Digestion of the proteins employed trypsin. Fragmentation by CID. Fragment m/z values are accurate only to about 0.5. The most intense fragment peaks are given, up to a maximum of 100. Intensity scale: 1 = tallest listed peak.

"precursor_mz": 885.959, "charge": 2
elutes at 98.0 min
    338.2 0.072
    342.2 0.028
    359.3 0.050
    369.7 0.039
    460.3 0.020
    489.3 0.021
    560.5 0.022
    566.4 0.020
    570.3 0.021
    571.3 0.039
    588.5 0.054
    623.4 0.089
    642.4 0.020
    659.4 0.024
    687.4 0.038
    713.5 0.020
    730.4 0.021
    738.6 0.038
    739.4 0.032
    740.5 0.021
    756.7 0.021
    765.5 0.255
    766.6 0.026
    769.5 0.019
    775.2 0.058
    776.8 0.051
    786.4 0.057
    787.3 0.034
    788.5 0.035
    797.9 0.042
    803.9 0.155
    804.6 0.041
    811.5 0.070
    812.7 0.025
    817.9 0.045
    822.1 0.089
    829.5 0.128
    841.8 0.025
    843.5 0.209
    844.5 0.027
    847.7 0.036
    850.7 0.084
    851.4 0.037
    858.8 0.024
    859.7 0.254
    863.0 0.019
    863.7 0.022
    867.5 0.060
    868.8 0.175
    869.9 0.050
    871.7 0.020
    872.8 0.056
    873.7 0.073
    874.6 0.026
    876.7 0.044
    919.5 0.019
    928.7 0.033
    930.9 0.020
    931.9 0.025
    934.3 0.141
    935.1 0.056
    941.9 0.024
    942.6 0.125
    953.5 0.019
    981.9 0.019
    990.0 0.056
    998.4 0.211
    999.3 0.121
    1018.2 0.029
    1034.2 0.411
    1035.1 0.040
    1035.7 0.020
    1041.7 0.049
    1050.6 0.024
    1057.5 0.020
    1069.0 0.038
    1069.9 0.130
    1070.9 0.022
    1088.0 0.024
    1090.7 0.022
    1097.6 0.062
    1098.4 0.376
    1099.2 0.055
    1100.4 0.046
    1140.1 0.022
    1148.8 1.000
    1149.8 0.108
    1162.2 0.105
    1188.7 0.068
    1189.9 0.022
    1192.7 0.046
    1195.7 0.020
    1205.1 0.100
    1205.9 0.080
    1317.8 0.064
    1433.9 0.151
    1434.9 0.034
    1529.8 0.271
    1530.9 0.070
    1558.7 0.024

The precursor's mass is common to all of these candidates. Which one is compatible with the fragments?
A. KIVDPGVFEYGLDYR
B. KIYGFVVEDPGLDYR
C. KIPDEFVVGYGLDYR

Choice C (KIPDEFVVGYGLDYR).

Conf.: 0.99
Ions assigned: y2 = 338.2; y5 = 623.4; b6-NH3 = 713.5; b6 = 730.4; y13++ = 765.5; y6-NH3 = 769.5; y6 = 786.4; y6 13C = 787.3; b7-H2O = 811.5; y14++ = 822.1; b7 = 829.5; y7 = 843.5; y7 13C = 844.5; b8 = 928.7; y8 = 942.6; y9 = 1041.7; b10 = 1148.8; b10 13C = 1149.8; y11 = 1317.8; b13 = 1433.9; b13 13C = 1434.9; y13 = 1529.8; y13 13C = 1530.9